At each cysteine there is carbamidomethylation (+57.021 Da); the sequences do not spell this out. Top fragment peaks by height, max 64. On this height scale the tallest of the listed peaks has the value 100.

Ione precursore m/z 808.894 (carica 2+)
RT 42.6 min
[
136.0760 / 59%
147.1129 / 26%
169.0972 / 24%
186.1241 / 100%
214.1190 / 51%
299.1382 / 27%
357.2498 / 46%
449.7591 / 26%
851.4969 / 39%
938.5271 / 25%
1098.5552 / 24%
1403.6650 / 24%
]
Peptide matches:
#1 NVSSMCSPNSPVPIK: 90%
Modifications: only the fixed ones
Matched intensity: 71%
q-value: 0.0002
Protein's organism: Equus caballus
Matched peaks: 147.1129 y1; 186.1241 a2; 214.1190 b2; 357.2498 y3; 851.4969 y8; 938.5271 y9; 1098.5552 y10; 1403.6650 y13

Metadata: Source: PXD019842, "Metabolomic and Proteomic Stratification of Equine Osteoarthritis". The sample derives from Equus caballus. Sample details: material: synovial fluid; extract: ProteoMiner depleted. Digest: trypsin. Data acquired on Q Exactive.